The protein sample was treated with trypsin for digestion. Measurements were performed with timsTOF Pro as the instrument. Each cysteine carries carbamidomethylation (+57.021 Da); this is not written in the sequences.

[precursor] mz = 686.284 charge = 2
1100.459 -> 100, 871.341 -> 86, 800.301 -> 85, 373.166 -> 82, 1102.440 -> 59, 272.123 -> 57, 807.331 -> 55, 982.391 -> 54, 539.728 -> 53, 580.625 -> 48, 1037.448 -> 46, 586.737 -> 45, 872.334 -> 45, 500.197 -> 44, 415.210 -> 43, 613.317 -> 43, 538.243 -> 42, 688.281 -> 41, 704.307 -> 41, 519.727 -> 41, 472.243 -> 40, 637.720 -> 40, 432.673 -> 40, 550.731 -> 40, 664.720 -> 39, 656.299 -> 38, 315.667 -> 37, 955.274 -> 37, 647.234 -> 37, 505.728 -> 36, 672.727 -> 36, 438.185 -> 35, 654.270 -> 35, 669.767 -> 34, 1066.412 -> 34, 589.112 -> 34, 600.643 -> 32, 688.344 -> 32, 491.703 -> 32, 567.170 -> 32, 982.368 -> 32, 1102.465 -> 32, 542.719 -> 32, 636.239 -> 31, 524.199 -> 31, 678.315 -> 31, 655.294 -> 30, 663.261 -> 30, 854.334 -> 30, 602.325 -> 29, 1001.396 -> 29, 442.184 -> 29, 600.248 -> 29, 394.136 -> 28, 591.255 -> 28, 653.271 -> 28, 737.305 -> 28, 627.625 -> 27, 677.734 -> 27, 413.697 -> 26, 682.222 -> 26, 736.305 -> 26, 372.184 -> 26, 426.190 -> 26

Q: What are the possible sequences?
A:
1. DGVTQAM(+15.99)DEFDK	99%

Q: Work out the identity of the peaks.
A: 272.123 b(3); 373.166 b(4); 491.703 y(8)-NH3^2; 500.197 y(8)^2; 538.243 y(4); 550.731 y(9)^2; 591.255 y(10)-H2O^2; 600.248 y(10)^2; 636.239 y(5)-NH3; 653.271 y(5); 655.294 b(7)-CH4SO; 736.305 y(6)-CH4SO; 800.301 y(6); 854.334 y(7)-NH3; 871.341 y(7); 982.391 y(8)-NH3; 1100.459 y(9)

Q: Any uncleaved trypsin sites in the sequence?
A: No.